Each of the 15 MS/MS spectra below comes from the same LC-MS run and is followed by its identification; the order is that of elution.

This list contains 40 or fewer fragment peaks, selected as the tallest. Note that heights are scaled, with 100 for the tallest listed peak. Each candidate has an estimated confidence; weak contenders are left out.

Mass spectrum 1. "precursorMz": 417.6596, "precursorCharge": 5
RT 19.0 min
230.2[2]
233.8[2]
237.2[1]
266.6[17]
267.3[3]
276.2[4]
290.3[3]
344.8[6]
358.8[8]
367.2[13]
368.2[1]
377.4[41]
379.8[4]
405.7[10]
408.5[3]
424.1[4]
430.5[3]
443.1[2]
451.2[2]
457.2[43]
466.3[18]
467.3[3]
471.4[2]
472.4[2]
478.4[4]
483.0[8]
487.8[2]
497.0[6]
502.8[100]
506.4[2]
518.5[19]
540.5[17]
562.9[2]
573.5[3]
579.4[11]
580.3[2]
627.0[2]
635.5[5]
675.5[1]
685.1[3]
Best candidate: [+229.1629]-HVLHVQLNRPEK[+229.1629]R, probability 0.99
Mods: a TMT 6/10/11-plex tag on the N-terminus and a TMT 6/10/11-plex tag on K12
Precursor error: +4.0 ppm
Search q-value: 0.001
Protein match: Delta(3,5)-Delta(2,4)-dienoyl-CoA isomerase, mitochondrial (Ech1, O35459)
Protein's organism: Mus musculus
Fragment annotation:
266.6  y2 2+
358.8  b4 2+
367.2  b1
368.2  b1 isotope
457.2  y9 3+
466.3  b2
467.3  b2 isotope
472.4  b6 2+
502.8  y10 3+
518.5  b11 3+
540.5  y11 3+
579.4  b3
580.3  b3 isotope
635.5  y8 2+
685.1  y9 2+

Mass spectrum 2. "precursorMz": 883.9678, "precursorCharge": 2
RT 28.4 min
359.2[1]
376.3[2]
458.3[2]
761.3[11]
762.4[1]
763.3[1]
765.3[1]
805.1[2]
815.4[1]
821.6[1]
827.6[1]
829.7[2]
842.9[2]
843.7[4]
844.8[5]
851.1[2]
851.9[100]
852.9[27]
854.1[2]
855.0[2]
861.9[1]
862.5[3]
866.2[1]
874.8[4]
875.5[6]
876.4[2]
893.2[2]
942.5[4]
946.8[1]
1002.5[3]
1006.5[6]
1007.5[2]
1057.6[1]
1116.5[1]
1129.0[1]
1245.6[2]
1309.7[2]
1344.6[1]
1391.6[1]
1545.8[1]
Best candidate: [+229.1629]-EVGMDLQNM[+15.9949]GAK[+229.1629], probability 0.99
Mods: a TMT 6/10/11-plex tag on the N-terminus, oxidation on M9 and a TMT 6/10/11-plex tag on K12
Precursor error: +5.8 ppm
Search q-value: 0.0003
Protein match: Hydroxyacid-oxoacid transhydrogenase, mitochondrial (Adhfe1, Q8R0N6)
Protein's organism: Mus musculus
Fragment annotation:
761.3  b5
762.4  b5 isotope
874.8  p-H2O 2+
1002.5  b7
1006.5  y7
1007.5  y7 isotope
1245.6  b9-H2O
1309.7  y10

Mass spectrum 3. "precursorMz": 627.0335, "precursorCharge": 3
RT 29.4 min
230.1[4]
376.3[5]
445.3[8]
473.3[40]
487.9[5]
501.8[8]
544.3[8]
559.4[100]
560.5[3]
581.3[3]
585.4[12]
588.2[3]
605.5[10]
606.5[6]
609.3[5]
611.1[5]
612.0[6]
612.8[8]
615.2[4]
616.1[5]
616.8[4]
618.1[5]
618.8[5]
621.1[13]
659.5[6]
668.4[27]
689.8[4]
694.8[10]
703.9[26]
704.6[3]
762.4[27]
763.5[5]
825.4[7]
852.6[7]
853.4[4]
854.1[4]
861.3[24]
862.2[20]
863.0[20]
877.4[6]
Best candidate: [+229.1629]-MK[+229.1629]GNLDMSAPK[+229.1629], probability 0.99
Mods: a TMT 6/10/11-plex tag on the N-terminus, a TMT 6/10/11-plex tag on K2 and a TMT 6/10/11-plex tag on K11
Precursor error: +5.9 ppm
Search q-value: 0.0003
Protein match: AHNAK nucleoprotein (Ahnak, E9Q616)
Protein's organism: Mus musculus
Fragment annotation:
376.3  y1
445.3  b4 2+
473.3  y2
501.8  b5 2+
544.3  y3
559.4  b6 2+
581.3  y9 2+
621.1  p-H2O 3+
668.4  b8 2+
703.9  b9 2+
762.4  y5
763.5  y5 isotope
877.4  y6

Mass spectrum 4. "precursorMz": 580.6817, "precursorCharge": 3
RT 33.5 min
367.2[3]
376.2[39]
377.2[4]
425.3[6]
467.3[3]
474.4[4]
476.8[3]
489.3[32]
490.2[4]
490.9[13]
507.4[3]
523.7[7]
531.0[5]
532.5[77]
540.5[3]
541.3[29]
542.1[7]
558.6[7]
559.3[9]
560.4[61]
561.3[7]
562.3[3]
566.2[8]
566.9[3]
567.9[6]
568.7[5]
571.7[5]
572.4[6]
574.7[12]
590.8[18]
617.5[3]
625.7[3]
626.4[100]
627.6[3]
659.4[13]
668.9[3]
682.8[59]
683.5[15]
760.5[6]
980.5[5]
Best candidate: [+229.1629]-HPLTGGGMTVALK[+229.1629], probability 0.99
Mods: a TMT 6/10/11-plex tag on the N-terminus and a TMT 6/10/11-plex tag on K13
Precursor error: +3.6 ppm
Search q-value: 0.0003
Protein match: Squalene monooxygenase (Sqle, P52019)
Protein's organism: Mus musculus
Fragment annotation:
367.2  b1
376.2  y1
377.2  y1 isotope
425.3  b7 2+
489.3  y2
490.2  y2 isotope
490.9  b8 2+
541.3  b9 2+
559.3  b3-H2O
560.4  y3
561.3  y3 isotope
574.7  p-H2O 3+
590.8  b10 2+
626.4  b11 2+
659.4  y4
682.8  b12 2+
760.5  y5
980.5  b8

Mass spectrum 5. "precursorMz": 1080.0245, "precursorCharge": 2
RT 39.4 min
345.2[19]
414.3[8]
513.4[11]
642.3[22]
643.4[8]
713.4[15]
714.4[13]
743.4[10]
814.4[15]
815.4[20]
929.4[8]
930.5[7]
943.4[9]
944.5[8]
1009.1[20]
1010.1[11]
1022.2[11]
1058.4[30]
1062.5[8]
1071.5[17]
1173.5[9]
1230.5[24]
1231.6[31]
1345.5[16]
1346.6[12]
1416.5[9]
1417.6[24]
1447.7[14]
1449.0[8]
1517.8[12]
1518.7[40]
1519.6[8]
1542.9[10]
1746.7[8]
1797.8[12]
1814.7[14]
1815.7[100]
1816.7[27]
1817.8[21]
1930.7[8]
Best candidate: [+229.1629]-DPAETWGTEETPAMAPAR, probability 0.99
Mods: a TMT 6/10/11-plex tag on the N-terminus
Precursor error: +6.5 ppm
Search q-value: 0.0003
Protein match: Biogenesis of lysosome-related organelles complex 1 subunit 3 (Bloc1s3, Q5U5M8)
Protein's organism: Mus musculus
Fragment annotation:
345.2  b1
414.3  y4 or a2
513.4  b3
642.3  b4
643.4  b4 isotope
713.4  y7
743.4  b5
814.4  y8
929.4  b6
943.4  y9
1173.5  y11
1230.5  y12
1345.5  b10
1346.6  b10 isotope
1416.5  y13
1517.8  y14
1797.8  y17-NH3
1814.7  y17

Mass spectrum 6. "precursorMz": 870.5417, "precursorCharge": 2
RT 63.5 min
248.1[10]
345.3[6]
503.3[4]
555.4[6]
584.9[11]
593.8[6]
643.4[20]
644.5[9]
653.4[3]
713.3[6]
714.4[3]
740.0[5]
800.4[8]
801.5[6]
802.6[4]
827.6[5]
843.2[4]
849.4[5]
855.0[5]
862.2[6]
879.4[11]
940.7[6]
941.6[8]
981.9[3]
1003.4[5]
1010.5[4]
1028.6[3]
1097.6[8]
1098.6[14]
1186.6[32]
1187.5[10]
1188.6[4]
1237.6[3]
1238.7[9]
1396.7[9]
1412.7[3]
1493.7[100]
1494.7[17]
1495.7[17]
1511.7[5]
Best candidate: [+229.1629]-VSSPLSPLSPGIK[+229.1629], probability 0.90
Mods: a TMT 6/10/11-plex tag on the N-terminus and a TMT 6/10/11-plex tag on K13
Precursor error: +5.2 ppm
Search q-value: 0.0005
Protein match: CTTNBP2 N-terminal-like protein (Cttnbp2nl, Q99LJ0)
Protein's organism: Mus musculus
Fragment annotation:
503.3  b3
643.4  y4
644.5  y4 isotope
800.4  b6
879.4  b7-H2O
940.7  y7
1097.6  b9
1237.6  y10

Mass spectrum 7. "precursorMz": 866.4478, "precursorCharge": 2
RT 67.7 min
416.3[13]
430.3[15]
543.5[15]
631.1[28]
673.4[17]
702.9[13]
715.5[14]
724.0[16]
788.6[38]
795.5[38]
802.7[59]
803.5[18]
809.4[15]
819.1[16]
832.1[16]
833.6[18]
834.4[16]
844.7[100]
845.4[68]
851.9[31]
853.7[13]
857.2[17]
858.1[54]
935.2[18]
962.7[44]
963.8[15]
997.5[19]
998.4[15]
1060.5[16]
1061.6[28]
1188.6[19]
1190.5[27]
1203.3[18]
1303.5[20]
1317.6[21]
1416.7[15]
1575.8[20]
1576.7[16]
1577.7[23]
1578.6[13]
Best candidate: [+229.1629]-SLLEC[+125.0477]SAEEIAGR, probability 0.90
Mods: a TMT 6/10/11-plex tag on the N-terminus and N-ethylmaleimide on C5
Precursor error: +5.7 ppm
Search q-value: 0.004
Protein match: E3 ubiquitin-protein ligase UBR2 (Ubr2, Q6WKZ8)
Protein's organism: Mus musculus
Fragment annotation:
416.3  y4
430.3  b2
543.5  b3
857.2  p-H2O 2+
1060.5  y9

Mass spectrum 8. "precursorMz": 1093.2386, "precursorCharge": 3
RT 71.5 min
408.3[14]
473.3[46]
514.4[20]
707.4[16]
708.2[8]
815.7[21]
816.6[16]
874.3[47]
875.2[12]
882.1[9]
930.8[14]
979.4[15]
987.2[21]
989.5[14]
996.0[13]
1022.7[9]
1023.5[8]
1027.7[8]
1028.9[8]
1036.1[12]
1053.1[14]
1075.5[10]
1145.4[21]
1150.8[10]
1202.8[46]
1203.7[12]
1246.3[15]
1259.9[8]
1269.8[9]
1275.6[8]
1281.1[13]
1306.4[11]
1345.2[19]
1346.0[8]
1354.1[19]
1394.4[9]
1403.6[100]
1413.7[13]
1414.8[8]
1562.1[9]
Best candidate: [+229.1629]-IK[+229.1629]DPDTGLDGEYC[+125.0477]NALDSSQVPK[+229.1629], probability 0.99
Mods: a TMT 6/10/11-plex tag on the N-terminus, a TMT 6/10/11-plex tag on K2, N-ethylmaleimide on C13 and a TMT 6/10/11-plex tag on K23
Precursor error: +4.5 ppm
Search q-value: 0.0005
Protein match: Microtubule-actin cross-linking factor 1, isoforms 6/7 (Macf1, Q69ZZ9)
Protein's organism: Mus musculus
Fragment annotation:
408.3  b3 2+
473.3  y2
514.4  b5 2+
707.4  b9 2+
815.7  b3
874.3  y6
875.2  y6 isotope
882.1  b12 2+
979.4  y22 3+
987.2  b13-H2O 2+
989.5  y7
996.0  b13 2+
1027.7  b5
1053.1  b14 2+
1075.5  y17 2+
1145.4  b16 2+
1202.8  b17 2+
1246.3  b18 2+
1354.1  b20 2+
1394.4  b21-H2O 2+
1403.6  b21 2+
1413.7  b9
1414.8  b9 isotope

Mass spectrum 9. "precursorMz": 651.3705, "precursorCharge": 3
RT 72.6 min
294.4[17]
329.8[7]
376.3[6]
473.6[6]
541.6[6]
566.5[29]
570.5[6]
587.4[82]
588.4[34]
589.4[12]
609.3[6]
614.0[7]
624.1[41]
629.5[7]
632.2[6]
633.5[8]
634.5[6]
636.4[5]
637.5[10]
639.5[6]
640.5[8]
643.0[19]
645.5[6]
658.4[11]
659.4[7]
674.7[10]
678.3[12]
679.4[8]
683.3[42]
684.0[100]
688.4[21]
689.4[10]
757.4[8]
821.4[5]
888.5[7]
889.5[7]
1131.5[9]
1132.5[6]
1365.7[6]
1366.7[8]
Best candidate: [+229.1629]-IMTISIGEGYAPNK[+229.1629], probability 0.99
Mods: a TMT 6/10/11-plex tag on the N-terminus and a TMT 6/10/11-plex tag on K14
Precursor error: +2.2 ppm
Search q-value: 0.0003
Protein match: Plakophilin-2 (Pkp2, Q9CQ73)
Protein's organism: Mus musculus
Fragment annotation:
294.4  y3 2+
329.8  y4 2+
376.3  y1
566.5  b9 2+
587.4  y3
588.4  y3 isotope
640.5  y4-H2O
645.5  p-H2O 3+
658.4  y4
674.7  b11-H2O 2+
683.3  b11 2+
688.4  b4
757.4  b5-H2O
821.4  y5
888.5  b6
1131.5  b9
1132.5  b9 isotope
1365.7  b11

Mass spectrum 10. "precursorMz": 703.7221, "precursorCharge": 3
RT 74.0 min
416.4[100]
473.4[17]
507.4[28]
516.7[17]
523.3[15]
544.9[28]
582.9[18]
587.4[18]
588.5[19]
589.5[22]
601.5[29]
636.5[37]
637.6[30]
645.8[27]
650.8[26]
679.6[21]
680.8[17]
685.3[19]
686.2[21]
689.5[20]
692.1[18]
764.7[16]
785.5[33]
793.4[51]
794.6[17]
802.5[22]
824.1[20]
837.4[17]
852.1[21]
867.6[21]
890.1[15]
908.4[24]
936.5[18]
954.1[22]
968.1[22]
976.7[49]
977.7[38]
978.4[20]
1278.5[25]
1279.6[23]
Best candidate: [+229.1629]-K[+229.1629]EDISGIASC[+125.0477]VFTR, probability 0.99
Mods: a TMT 6/10/11-plex tag on the N-terminus, a TMT 6/10/11-plex tag on K1 and N-ethylmaleimide on C10
Precursor error: +4.9 ppm
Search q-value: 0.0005
Fragment annotation:
416.4  b3 2+
544.9  b6 2+
587.4  b1
601.5  b7 2+
636.5  b8 2+
785.5  b10-H2O 2+
837.4  y6
908.4  y7
968.1  b13 2+
1278.5  y11
1279.6  y11 isotope

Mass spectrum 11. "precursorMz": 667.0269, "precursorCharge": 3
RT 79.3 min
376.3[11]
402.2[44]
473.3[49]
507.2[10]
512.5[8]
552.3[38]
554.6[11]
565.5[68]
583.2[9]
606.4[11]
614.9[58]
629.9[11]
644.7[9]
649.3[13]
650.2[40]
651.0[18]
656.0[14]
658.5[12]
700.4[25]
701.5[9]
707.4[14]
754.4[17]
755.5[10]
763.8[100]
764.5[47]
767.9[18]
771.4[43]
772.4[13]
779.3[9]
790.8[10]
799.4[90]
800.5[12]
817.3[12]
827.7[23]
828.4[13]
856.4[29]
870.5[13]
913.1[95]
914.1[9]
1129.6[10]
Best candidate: [+229.1629]-QC[+125.0477]SSGLQAVANIAGGIR, probability 0.90
Mods: a TMT 6/10/11-plex tag on the N-terminus and N-ethylmaleimide on C2
Precursor error: +3.5 ppm
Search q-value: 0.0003
Fragment annotation:
402.2  y4
473.3  y5
565.5  b8 2+
614.9  b9 2+
650.2  b10 2+
700.4  y7
701.5  y7 isotope
707.4  y15 2+ or b11 2+
754.4  y8-NH3
755.5  y8-NH3 isotope
763.8  b12 2+
771.4  y8
772.4  y8 isotope
799.4  b13 2+
817.3  b5
828.4  b14 2+
856.4  b15 2+
870.5  y9
913.1  b16 2+
1129.6  b8

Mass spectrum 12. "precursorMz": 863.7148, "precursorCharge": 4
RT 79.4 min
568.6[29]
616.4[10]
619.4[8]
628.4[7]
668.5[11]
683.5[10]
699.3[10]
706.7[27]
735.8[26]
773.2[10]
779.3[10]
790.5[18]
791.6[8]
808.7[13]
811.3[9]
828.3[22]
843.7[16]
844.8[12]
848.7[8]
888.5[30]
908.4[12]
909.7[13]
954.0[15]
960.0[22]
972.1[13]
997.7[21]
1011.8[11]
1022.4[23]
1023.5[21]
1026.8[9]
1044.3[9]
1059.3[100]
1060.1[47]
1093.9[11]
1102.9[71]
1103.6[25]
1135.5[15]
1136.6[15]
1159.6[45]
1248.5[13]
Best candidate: [+229.1629]-AEEGYENLLSPSDM[+15.9949]AHIK[+229.1629]SDTLISK[+229.1629], probability 0.90
Mods: a TMT 6/10/11-plex tag on the N-terminus, oxidation on M14, a TMT 6/10/11-plex tag on K18 and a TMT 6/10/11-plex tag on K25
Precursor error: +4.1 ppm
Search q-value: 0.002
Protein match: Alpha-2-macroglobulin receptor-associated protein (Lrpap1, P55302)
Protein's organism: Mus musculus
Fragment annotation:
616.4  b4
779.3  b5
790.5  y5
791.6  y5 isotope
888.5  y6-NH3 or b20 3+
908.4  b6
909.7  y12 2+
1022.4  b7
1059.3  y15 2+
1102.9  y16 2+
1135.5  b8
1159.6  y17 2+
1248.5  b9

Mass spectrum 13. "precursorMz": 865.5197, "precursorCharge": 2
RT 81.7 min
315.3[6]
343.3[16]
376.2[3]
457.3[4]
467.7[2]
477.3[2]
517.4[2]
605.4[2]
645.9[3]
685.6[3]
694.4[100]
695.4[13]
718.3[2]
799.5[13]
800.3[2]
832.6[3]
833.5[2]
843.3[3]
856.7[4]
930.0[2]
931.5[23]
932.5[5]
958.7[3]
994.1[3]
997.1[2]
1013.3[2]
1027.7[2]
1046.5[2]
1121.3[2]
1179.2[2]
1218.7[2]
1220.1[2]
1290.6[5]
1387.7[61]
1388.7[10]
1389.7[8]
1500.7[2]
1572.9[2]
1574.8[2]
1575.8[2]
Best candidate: [+229.1629]-LPPFDVNLQTK[+229.1629], probability 0.99
Mods: a TMT 6/10/11-plex tag on the N-terminus and a TMT 6/10/11-plex tag on K11
Precursor error: +4.0 ppm
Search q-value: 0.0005
Protein match: Dol-P-Man:Man(7)GlcNAc(2)-PP-Dol alpha-1,6-mannosyltransferase (Alg12, Q8VDB2)
Protein's organism: Mus musculus
Fragment annotation:
315.3  a1
343.3  b1
376.2  y1
457.3  y6-H2O 2+
477.3  y2
605.4  y3
645.9  y9 2+
694.4  y10 2+
718.3  y4
799.5  b5
832.6  y5
833.5  y5 isotope
856.7  p-H2O 2+
931.5  y6
932.5  y6 isotope
1046.5  y7
1290.6  y9
1387.7  y10
1388.7  y10 isotope

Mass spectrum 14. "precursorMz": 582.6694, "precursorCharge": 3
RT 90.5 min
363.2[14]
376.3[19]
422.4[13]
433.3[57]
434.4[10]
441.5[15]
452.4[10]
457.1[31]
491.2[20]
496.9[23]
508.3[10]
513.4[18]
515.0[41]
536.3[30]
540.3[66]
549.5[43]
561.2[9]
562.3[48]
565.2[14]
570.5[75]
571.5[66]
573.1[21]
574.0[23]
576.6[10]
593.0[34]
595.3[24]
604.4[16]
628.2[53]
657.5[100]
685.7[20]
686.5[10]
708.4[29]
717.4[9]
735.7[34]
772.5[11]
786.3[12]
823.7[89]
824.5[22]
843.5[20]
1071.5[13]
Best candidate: [+229.1629]-TLASAVAC[+125.0477]LEGK[+229.1629], probability 0.99
Mods: a TMT 6/10/11-plex tag on the N-terminus, N-ethylmaleimide on C8 and a TMT 6/10/11-plex tag on K12
Precursor error: +3.7 ppm
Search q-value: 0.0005
Protein match: BRCA1-associated protein (Brap, Q99MP8)
Protein's organism: Mus musculus
Fragment annotation:
376.3  y1
422.4  b7 2+
433.3  y2
434.4  y2 isotope
452.4  y5 2+
536.3  b8 2+
562.3  y3
573.1  y8 2+
593.0  b9 2+
657.5  b10 2+
685.7  b11 2+
708.4  y11 2+
772.5  b6
843.5  b7
1071.5  b8

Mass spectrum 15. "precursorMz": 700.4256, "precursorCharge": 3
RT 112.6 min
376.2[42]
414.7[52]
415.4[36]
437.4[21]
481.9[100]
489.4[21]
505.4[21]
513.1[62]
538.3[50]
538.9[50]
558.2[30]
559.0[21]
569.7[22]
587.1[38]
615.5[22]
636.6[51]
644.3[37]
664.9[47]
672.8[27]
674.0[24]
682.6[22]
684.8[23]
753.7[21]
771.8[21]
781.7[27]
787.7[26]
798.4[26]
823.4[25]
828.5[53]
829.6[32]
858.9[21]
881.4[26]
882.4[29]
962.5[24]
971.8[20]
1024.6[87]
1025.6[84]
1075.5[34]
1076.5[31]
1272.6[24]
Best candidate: [+229.1629]-LM[+15.9949]VSGSAALPVPLLEK[+229.1629], probability 0.90
Mods: a TMT 6/10/11-plex tag on the N-terminus, oxidation on M2 and a TMT 6/10/11-plex tag on K16
Precursor error: +3.4 ppm
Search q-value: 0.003
Protein match: Malonate--CoA ligase ACSF3, mitochondrial (Acsf3, Q3URE1)
Protein's organism: Mus musculus
Fragment annotation:
376.2  y1
414.7  y5 2+
481.9  b8 2+
505.4  y2
513.1  y7 2+
538.3  b9 2+
569.7  y8 2+
587.1  b10 2+
636.6  b11 2+
684.8  b12 2+
798.4  b14 2+
828.5  y5
829.6  y5 isotope
962.5  b8
1024.6  y7
1075.5  b9

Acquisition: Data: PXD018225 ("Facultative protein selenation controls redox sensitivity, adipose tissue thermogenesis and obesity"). Sampled organism(s): Mus musculus. The protease here was trypsin. Fragmentation: CID; instrument: LTQ Orbitrap Velos. Expect fragment mass errors of up to 0.5 m/z.